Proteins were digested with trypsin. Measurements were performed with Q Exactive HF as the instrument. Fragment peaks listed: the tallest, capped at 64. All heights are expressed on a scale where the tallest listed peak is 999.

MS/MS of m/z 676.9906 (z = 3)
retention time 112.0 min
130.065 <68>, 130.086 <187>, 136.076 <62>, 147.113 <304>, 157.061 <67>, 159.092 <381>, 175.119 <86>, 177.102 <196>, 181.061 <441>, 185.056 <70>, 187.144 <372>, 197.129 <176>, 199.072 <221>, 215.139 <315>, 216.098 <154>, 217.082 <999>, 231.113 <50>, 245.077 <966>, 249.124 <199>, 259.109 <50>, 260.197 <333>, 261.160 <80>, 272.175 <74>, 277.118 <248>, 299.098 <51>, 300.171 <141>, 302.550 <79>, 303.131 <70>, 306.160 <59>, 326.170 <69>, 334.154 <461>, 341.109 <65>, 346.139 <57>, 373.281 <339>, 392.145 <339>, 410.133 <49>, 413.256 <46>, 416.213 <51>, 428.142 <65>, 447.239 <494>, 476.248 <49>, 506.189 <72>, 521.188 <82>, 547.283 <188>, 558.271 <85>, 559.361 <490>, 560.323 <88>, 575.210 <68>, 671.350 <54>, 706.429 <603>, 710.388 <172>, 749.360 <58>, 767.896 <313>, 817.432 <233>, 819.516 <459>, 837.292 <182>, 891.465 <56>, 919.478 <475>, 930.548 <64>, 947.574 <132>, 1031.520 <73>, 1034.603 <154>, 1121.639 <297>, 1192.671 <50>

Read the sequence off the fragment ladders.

Precursor m/z = 676.9906, charge = 3+, neutral mass = 2027.950 Da.

The y ions, taken from the C-terminus, build up from water plus a proton (19.018):
y1 147.113: +128.095 = K
y2 260.197: +113.084 = L/I
y3 373.281: +113.084 = L/I
y4 559.361: +186.080 = W
y5 706.429: +147.068 = F
y6 819.516: +113.087 = L/I
y7 947.574: +128.058 = Q
y8 1034.603: +87.029 = S
y9 1121.639: +87.036 = S
y10 1192.671: +71.032 = A
Delta mass, final y ion to intact peptide (MH+): 836.29 = a gap, not read here

b series, N-terminal residue first, counted from a proton (1.007):
b2 245.077: +244.070 = perhaps D + E, or M(+15.99) + P (order unknown)
b3 392.145: +147.068 = F
b4 521.188: +129.043 = E
b ion 837.292: +316.104 = a gap, not read here

The steps fix [244.070 Da]FE[316.104 Da]ASSQLFWLLK, where a mass stands for residues that they leave open. Leu and Ile weigh the same, so both are written L.

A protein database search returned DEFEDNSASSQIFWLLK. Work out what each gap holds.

- DE: calculated 244.070, observed 244.070
- DNS: calculated 316.102, observed 316.104
The whole peptide comes to 2027.948 Da, against 2027.950 measured.

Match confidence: secure, 99%
What each peak is: 217.082 -> a2; 245.077 -> b2; 706.429 -> y5; 447.239 -> IFW internal; 559.361 -> y4; 334.154 -> FW internal; 819.516 -> y6; 159.092 -> W immonium; 187.144 -> y3^2+; 373.281 -> y3; 392.145 -> b3; 260.197 -> y2; 147.113 -> y1; 1121.639 -> y9; 277.118 -> EF internal; 249.124 -> EF-28 internal; 130.086 -> y1-17; 837.292 -> b7; 1034.603 -> y8; 216.098 -> SQ internal; 300.171 -> WL internal; 947.574 -> y7; 560.323 -> IFWL internal; 521.188 -> b4; 261.160 -> IF internal; 272.175 -> WL-28 internal; 506.189 -> FEDN internal; 303.131 -> SSQ internal; 930.548 -> y7-17; 306.160 -> FW-28 internal; 416.213 -> SSQI internal; 259.109 -> EF-18 internal; 1192.671 -> y10; 476.248 -> SQIF internal; 413.256 -> WLL internal